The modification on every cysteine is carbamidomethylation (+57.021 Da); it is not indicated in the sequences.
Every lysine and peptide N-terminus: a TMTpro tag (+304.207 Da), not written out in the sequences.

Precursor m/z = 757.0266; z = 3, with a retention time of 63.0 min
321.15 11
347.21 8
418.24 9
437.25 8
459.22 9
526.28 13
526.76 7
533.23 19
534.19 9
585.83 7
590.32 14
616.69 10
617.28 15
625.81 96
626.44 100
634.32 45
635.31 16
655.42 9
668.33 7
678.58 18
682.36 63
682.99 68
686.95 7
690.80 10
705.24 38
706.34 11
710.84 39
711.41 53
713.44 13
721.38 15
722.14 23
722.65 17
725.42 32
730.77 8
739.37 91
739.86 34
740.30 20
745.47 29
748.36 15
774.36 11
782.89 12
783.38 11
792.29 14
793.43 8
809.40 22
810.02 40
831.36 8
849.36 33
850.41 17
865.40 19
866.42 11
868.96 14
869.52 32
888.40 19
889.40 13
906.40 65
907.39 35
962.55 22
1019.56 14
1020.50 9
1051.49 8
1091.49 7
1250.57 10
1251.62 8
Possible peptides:
#1 SGTGEEWQALGGSATDADGR, probability 0.99
Chemical formula: C87[13C]7H146N26[15N]2O37 | Error: +0.0 ppm | Cleavages seen: 11 of 19 | Protein match: 5-hydroxyisourate hydrolase (KY5_6543, A0A291QIM1) | Residues: 33-52 | Observed mass: 2268.058 Da | Residues the ladder does not order: S1-E6, Q8-A9, D18-R20
Interpreted peaks:
321.15 11 ?
347.21 8 y3
418.24 9 y4
437.25 8 ?
459.22 9 ?
526.28 13 ?
526.76 7 ?
533.23 19 y5
534.19 9 y5 13C
585.83 7 ?
590.32 14 b8^2+ or b4-NH3
616.69 10 ?
617.28 15 y6-NH3
625.81 96 b9^2+
626.44 100 ?
634.32 45 y6
635.31 16 y6 13C
655.42 9 ?
668.33 7 ?
678.58 18 ?
682.36 63 b10^2+
682.99 68 ?
686.95 7 ?
690.80 10 ?
705.24 38 y7
706.34 11 y7 13C
710.84 39 b11^2+
711.41 53 ?
713.44 13 ?
721.38 15 ?
722.14 23 ?
722.65 17 ?
725.42 32 ?
730.77 8 ?
739.37 91 b12^2+
739.86 34 ?
740.30 20 ?
745.47 29 ?
748.36 15 ?
774.36 11 ?
782.89 12 b13^2+
783.38 11 ?
792.29 14 y8
793.43 8 y8 13C
809.40 22 b14-H2O^2+
810.02 40 ?
831.36 8 y9-H2O
849.36 33 y9
850.41 17 y9 13C
865.40 19 b6
866.42 11 b6 13C
868.96 14 b15^2+
869.52 32 ?
888.40 19 y10-H2O
889.40 13 y10-H2O 13C
906.40 65 y10
907.39 35 y10 13C
962.55 22 ?
1019.56 14 y11 or b18^2+
1020.50 9 ?
1051.49 8 b7
1091.49 7 ?
1250.57 10 b9
1251.62 8 b9 13C

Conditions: Sample species: Streptomyces formicae. Sample conditions: material: whole-cell biomass; medium: SFM agar; time: 5 days growth. Proteins were digested with trypsin. These are CID spectra acquired on Orbitrap Eclipse. Expect fragment mass errors of up to 0.5 m/z.